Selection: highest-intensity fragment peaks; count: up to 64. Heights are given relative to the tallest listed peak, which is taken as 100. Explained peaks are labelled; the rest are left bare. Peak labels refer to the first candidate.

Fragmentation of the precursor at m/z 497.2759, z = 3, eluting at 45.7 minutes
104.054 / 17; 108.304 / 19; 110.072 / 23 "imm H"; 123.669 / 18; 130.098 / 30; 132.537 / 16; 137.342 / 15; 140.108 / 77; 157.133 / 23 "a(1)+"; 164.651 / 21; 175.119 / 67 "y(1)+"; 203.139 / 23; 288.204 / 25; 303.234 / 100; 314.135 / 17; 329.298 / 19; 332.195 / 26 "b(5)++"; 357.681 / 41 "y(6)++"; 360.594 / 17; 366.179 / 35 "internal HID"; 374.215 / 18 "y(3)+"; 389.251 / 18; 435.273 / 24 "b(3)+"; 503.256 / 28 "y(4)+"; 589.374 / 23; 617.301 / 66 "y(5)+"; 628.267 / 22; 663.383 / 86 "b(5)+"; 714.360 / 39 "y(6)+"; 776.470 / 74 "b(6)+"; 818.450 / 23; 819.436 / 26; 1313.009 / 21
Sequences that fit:
1. K(prop)IHIDLPNEQAR [0.70]
2. (prop)-KIHIDLPNEQAR [0.15]
From protein: 26S proteasome regulatory subunit 10B (PSMC6, P62333) | Position in protein: 298-309

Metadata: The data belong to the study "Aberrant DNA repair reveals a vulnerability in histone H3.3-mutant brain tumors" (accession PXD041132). Sample organism: Homo sapiens. Experimental condition: run type: blank. Proteins were subjected to digestion with trypsin. Measured on Q Exactive HF (HCD).